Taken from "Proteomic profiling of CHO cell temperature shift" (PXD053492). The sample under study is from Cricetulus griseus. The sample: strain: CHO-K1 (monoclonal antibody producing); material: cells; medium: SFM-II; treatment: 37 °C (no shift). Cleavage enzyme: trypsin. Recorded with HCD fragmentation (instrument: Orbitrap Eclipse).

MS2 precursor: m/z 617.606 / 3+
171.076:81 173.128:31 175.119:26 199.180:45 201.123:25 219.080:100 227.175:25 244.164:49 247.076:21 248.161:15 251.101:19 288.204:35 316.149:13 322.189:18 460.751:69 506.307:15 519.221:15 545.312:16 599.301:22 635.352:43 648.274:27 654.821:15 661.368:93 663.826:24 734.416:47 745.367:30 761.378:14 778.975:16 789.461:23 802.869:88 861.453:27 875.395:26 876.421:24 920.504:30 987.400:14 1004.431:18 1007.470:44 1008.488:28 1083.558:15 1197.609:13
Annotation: 175.119 [y1+], 219.080 [a2+], 247.076 [b2+], 288.204 [y2+], 460.751 [y7++], 599.301 [y9++], 654.821 [y10-H2O++], 661.368 [y5+], 663.826 [y10++], 745.367 [y11++], 789.461 [y6+], 802.869 [y12++], 920.504 [y7+], 1083.558 [y8+], 1197.609 [y9+]
Likeliest peptide: DMDYENYMKPFEIR [secure]
Elemental formula: C82H119N19O26S2; Specificity: one end was not made by the enzyme; Residues the ladder does not order: D1-M2, P10-E12